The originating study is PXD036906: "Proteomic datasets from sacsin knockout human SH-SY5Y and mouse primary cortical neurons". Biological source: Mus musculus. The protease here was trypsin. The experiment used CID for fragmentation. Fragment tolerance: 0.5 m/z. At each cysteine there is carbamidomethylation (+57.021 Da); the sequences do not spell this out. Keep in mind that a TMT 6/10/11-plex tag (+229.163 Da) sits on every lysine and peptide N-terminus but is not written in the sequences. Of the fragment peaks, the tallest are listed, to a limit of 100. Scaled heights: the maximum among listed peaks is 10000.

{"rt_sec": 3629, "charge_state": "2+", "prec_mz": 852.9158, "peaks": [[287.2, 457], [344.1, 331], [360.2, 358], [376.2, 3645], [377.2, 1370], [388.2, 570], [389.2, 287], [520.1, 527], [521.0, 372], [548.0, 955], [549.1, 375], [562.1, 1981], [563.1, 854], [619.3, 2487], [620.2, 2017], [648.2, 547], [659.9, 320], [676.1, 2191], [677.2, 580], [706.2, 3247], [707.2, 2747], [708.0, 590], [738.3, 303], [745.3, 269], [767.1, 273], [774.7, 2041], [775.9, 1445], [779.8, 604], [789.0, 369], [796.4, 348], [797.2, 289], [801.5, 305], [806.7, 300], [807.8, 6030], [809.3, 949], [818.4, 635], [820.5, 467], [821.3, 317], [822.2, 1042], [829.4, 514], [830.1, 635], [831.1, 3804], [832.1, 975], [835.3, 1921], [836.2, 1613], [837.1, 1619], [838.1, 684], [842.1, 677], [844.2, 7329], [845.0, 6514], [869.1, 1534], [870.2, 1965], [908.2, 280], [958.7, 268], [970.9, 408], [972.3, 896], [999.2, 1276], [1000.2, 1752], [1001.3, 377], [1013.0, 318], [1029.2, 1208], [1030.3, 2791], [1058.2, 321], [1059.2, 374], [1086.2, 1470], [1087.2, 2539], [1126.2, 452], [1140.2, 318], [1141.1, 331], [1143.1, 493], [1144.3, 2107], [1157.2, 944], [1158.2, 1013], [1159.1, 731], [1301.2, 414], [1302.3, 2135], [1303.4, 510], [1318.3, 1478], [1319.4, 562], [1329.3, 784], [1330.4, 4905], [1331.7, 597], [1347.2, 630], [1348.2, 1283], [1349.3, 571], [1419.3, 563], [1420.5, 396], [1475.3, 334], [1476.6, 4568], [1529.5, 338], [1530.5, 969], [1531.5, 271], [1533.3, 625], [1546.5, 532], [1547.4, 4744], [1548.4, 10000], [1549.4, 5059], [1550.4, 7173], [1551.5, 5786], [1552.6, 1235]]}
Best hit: GTCQCYSGWK
Confidence: very strong
Mods: only the fixed ones
Elemental formula: C68[13C]8H115N17[15N]2O21S2
Intensity explained: 21%
Backbone bonds with an ion: 7 of 9
Protein: Teneurin-2 (Tenm2, Q9WTS5)
Neutral mass: 1703.817 Da
Order taken from the database: G1-T2, C5-Y6
Ions assigned: 360.2 -> a2+, 376.2 -> y1+, 388.2 -> b2+, 520.1 -> a3+, 548.0 -> b3+, 549.1 -> b3+ M+1, 562.1 -> y2+, 563.1 -> y2+ M+1, 619.3 -> y3+, 648.2 -> a4+, 676.1 -> b4+, 677.2 -> b4+ M+1, 706.2 -> y4+, 844.2 -> p-H2O++, 999.2 -> b6+, 1029.2 -> y6+, 1086.2 -> b7+, 1126.2 -> b8-NH3+, 1329.3 -> b9+